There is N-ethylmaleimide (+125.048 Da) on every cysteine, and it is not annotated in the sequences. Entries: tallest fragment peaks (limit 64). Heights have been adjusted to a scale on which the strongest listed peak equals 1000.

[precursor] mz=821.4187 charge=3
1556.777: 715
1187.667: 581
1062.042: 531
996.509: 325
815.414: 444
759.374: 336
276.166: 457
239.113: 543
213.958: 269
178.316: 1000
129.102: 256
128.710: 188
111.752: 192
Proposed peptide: THTPSPTALPSTPLTHVFWDTR (60%)
Ions assigned:
mz,ion
239.113,b2
276.166,y2
815.414,precursor-H2O³⁺
1062.042,y19²⁺
1556.777,y13

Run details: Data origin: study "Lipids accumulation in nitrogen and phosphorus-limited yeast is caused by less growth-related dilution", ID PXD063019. Organisms in this study: Yarrowia lipolytica and Rhodotorula toruloides. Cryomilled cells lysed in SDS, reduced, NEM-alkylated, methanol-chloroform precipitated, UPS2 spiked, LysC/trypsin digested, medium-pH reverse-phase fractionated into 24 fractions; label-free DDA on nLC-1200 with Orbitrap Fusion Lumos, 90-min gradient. Sample conditions: strain: IFO0880; material: cells; method: label-free data-dependent acquisition, Orbitrap Fusion Lumos. Digestion protease: trypsin. The method of fragmentation was HCD.